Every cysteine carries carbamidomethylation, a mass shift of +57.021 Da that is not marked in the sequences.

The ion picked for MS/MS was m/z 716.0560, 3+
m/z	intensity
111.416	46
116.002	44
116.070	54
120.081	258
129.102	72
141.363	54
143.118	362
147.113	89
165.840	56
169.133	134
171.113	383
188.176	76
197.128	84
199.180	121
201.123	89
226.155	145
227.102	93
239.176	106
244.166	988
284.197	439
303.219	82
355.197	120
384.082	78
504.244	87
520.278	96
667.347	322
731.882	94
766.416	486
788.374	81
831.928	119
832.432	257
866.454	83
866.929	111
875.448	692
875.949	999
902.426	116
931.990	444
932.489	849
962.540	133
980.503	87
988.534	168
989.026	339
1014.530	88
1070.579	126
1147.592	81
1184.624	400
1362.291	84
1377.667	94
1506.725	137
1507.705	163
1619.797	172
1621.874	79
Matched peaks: {"147.11": "y1+", "244.17": "y2+", "520.28": "y4+", "667.35": "y5+", "766.42": "y6+", "962.54": "y8+", "731.88": "y12++", "831.93": "y14++", "875.45": "y15++", "931.99": "y16++", "988.53": "y17++", "171.11": "b2+", "284.20": "b3+", "1070.58": "b10+", "1184.62": "b11+", "129.10": "y1-H2O+", "226.16": "y2-H2O+", "355.20": "y3-H2O+", "866.45": "y15-H2O++", "866.93": "y15-NH3++", "143.12": "a2+", "169.13": "int(PV-CO)", "197.13": "int(PV)", "201.12": "int(LS)", "227.10": "int(EP)", "120.08": "imm(F)", "875.95": "y15++ iso1", "932.49": "y16++ iso1"}
Top hit: GLLLSSIRDDNPVVFFEPK (99%)
Modifications: none
Elemental formula: C99H156N24O29
Precursor error: -0.4 ppm
Explained intensity: 76%
Bonds covered: 12 of 18
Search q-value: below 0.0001
Taxon: Toxoplasma gondii
Precursor neutral mass: 2145.146 Da
Stretches of unproven order: G1-L2, S6-I7, R8-D10, P12-V13, F16-E17

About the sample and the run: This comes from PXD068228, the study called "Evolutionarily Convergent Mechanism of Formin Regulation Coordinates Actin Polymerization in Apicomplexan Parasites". Sample from Toxoplasma gondii ME49. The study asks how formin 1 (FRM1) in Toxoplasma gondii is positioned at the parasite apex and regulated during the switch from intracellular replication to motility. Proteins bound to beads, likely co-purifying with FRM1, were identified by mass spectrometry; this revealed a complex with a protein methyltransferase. Sample details: strain: ME49; extract: in-gel tryptic digest. Cleavage enzyme: trypsin. Instrument of acquisition: Orbitrap Eclipse.